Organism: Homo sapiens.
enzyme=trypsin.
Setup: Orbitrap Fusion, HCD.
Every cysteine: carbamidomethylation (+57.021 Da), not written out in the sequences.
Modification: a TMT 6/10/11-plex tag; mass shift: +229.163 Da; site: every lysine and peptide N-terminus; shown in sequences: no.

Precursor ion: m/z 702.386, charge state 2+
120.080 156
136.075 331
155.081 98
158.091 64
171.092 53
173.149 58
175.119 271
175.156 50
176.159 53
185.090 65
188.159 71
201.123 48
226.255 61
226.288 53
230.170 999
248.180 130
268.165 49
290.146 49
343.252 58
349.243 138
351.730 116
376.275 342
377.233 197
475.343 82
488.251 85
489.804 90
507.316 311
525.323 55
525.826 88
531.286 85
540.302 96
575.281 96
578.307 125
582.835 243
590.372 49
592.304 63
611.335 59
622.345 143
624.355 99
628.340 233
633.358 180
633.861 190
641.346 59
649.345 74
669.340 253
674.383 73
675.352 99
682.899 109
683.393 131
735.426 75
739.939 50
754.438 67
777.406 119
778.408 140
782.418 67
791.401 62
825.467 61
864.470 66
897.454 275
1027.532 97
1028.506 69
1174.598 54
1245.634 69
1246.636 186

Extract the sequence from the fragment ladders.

The neutral mass calculated from the precursor m/z 702.386 and charge 2+ is 1402.757 Da.

y series (read from the C-terminus; start 19.018, water plus a proton):
y1 376.275: +357.257 = K(+229.16)
y2 507.316: +131.041 = M
y3 622.345: +115.029 = D
y4 735.426: +113.081 = L/I
y5 864.470: +129.044 = E
y6 1027.532: +163.062 = Y
Mass difference, last y ion to MH+: 376.23 = F with the terminal +229.16

From the N-terminus, the b series, with one proton (1.007) as its origin:
b2 540.302: +539.295 = a gap consistent with F + Y, after taking off the terminal +229.16
b3 669.340: +129.038 = E
b5 897.454: +228.114 = a gap consistent with D + L/I, or E + V
Gap from the last b ion to MH+ - H2O: 488.30 = a gap consistent with K(+229.16) + M

The assignment is FYEIDMK, and calculation gives its mass as 1402.757 Da. The steps do not tell L from I, so the letters chosen there are not shown by the ladders.

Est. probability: 0.99
Fragment assignments: 376.275 [y1+ +K], 507.316 [y2+ +M], 622.345 [y3+ +D], 735.426 [y4+ +I], 864.470 [y5+ +E], 1027.532 [y6+ +Y], 540.302 [b2+ +FY], 669.340 [b3+ +E], 897.454 [b5+ +ID], 349.243 [a1+], 641.346 [a3+], 120.080 [immonium F], 136.075 [immonium Y], 230.170 [whole tag]